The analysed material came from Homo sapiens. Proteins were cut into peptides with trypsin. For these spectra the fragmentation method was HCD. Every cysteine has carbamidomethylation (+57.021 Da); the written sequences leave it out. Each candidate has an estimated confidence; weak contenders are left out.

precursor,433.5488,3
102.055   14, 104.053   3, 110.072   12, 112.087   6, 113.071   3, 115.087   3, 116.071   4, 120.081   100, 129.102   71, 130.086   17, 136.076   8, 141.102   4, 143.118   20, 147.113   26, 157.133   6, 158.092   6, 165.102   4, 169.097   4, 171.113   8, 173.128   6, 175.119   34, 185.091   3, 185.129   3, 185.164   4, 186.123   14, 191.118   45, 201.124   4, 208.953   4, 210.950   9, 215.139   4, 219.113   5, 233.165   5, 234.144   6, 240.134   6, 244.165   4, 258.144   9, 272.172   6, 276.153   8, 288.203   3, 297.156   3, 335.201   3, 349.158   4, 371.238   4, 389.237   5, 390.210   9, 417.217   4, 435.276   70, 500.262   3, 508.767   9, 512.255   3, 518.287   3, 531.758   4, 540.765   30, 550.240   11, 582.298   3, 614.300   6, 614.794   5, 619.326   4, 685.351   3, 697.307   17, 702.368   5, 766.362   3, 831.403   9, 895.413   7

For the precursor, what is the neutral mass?
1297.625 Da; that is (m/z − 1.00728) times 3.

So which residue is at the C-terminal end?
That is lysine (K).

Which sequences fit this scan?
AFGKEM[+15.9949]TEIEK - confident, 99%

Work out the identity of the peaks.
147.113 [y1+]; 276.153 [y2+]; 389.237 [y3+]; 518.287 [y4+]; 619.326 [y5+]; 766.362 [y6+]; 895.413 [y7+]; 512.255 [y8++]; 540.765 [y9++]; 614.300 [y10++]; 219.113 [b2+]; 129.102 [y1-H2O+]; 130.086 [y1-NH3+]; 258.144 [y2-H2O+]; 500.262 [y4-H2O+]; 702.368 [y6-CH4SO+]; 508.767 [y9-CH4SO++]; 531.758 [y9-H2O++]; 582.298 [y10-CH4SO++]; 191.118 [a2+]; 102.055 [E immonium]; 104.053 [M immonium]; 120.081 [F immonium]

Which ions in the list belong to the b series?
b2.

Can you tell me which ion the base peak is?
m/z 120.081 is assigned as F immonium, that is, the immonium ion of phenylalanine.

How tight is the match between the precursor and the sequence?
Calc. m/z 433.5481, error +1.7 ppm.

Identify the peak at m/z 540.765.
That's y9++ at m/z 540.765, in other words the last 9 residues (GKEMTEIEK), charge 2+.